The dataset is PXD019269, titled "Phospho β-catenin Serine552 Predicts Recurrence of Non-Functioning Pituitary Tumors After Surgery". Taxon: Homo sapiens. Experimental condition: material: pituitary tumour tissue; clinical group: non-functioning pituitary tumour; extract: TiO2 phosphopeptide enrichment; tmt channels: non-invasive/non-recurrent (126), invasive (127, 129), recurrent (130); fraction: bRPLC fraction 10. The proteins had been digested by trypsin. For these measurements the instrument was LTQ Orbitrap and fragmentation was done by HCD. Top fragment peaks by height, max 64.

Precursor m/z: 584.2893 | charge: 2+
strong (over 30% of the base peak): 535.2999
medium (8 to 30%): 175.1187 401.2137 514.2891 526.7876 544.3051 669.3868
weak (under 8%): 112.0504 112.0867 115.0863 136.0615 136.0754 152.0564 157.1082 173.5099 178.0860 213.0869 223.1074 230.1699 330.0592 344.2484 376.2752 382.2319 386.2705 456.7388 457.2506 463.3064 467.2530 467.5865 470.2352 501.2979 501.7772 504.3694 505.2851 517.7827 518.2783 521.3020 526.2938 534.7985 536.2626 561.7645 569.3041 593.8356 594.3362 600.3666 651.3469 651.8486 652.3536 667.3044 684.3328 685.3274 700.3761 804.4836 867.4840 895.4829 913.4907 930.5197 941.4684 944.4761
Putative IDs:
1) (tmt)-RDVS(ph)PER: 95%
Elemental formula: C42[13C]4H80N14[15N]O18P
Share of listed intensity explained: 50%
Bonds covered: 5 of 6
Protein: Membrane-associated guanylate kinase, WW and PDZ domain-containing protein 1 (MAGI1, Q96QZ7)
Location: 1376-1382
Observed mass: 1166.564 Da
Peak labels:
112.0867  imm. R-NH3
157.1082  y1-H2O
175.1187  y1
230.1699  tag ion
386.2705  b1
401.2137  y3
470.2352  y4-H3PO4
501.2979  b2
535.2999  precursor-H3PO4++
569.3041  y5-H3PO4
600.3666  b3
669.3868  b4-H3PO4
684.3328  y6-H3PO4
895.4829  b6-H3PO4